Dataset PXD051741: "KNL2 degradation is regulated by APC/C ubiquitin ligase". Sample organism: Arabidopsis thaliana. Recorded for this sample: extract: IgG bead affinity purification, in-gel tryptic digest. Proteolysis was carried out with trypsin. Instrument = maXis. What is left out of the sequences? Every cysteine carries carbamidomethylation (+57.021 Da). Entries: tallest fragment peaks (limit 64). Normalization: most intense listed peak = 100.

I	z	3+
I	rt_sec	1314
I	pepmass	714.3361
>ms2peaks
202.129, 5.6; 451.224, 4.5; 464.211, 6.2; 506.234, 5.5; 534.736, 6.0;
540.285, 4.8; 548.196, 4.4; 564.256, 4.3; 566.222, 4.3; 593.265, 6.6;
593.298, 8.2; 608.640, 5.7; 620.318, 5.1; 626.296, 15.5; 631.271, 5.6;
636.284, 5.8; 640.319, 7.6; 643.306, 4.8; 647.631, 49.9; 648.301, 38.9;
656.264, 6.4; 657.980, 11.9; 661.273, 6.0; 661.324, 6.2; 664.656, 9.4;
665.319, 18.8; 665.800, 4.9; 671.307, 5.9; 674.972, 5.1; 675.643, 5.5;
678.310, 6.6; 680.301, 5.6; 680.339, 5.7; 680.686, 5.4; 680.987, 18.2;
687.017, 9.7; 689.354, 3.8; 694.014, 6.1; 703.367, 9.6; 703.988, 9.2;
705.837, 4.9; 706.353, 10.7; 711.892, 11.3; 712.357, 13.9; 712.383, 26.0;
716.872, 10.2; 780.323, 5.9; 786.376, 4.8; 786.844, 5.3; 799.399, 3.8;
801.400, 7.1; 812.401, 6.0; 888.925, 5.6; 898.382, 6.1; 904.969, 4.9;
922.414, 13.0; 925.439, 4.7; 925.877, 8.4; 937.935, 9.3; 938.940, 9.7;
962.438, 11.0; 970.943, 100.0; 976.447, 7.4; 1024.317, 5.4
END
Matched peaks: {"786.38": "y8", "786.84": "y15++", "922.41": "y17++", "970.94": "y18++", "647.63": "y18+++", "678.31": "b12++", "938.94": "y18-CH4SO++", "962.44": "y18-NH3++"}
Top candidate: SLPDRPPEM(ox)QSTGVHDGSSK
Posterior probability: 60%
Observed mass: 2139.986 Da